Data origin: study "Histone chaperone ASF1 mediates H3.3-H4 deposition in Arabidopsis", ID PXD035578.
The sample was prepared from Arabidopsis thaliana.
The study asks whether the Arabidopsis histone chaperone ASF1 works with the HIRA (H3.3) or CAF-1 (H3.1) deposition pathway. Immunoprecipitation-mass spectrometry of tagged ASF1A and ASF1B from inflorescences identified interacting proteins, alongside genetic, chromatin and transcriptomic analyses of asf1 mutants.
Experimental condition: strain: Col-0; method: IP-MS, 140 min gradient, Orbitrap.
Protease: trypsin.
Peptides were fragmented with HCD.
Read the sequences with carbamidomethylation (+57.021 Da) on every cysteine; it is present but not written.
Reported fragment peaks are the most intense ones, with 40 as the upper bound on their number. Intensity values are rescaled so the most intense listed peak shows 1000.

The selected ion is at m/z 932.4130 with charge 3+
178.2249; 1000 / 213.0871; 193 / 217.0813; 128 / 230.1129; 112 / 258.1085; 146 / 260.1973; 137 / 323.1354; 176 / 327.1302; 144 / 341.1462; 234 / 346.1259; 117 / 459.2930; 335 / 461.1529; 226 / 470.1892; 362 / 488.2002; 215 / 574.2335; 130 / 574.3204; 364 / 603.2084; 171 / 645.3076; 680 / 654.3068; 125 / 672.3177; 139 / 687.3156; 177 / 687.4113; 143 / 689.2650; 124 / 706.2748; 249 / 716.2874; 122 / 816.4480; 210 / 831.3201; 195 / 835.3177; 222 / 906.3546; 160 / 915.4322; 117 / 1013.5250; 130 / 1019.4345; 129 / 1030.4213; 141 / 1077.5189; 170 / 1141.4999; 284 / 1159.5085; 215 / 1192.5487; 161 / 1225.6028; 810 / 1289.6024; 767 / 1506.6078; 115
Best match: ETQELAKDEDM[+15.9949]AEPDNM[+15.9949]EIDAQIK
Match probability: 99%
Modified residues: oxidation on M11 and oxidation on M17
Chemical formula: C113H183N29O49S2
Monoisotopic mass: 2794.2161 Da
Bonds covered: 12 of 23
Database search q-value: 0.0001
Order not shown by the fragments: E1-E4, L5-A6, K7-D8, E9-D10, M11-E13, N16-M17, A21-Q22, I23-K24
Marked peaks:
260.20 y2
459.29 y4
574.32 y5
687.41 y6
816.45 y7
1077.52 y9
1192.55 y10
1289.60 y11
645.31 y11(2+)
488.20 b4
672.32 b6
915.43 b8
1159.51 b10
1506.61 b13
1013.53 y9-CH4SO
1225.60 y11-CH4SO
213.09 b2-H2O
341.15 b3-H2O
470.19 b4-H2O
654.31 b6-H2O
1141.50 b10-H2O
230.11 internal-TQ
258.11 internal-QE
327.13 internal-PDN
603.21 internal-PDNM[+15.9949]E
716.29 internal-PDNM[+15.9949]EI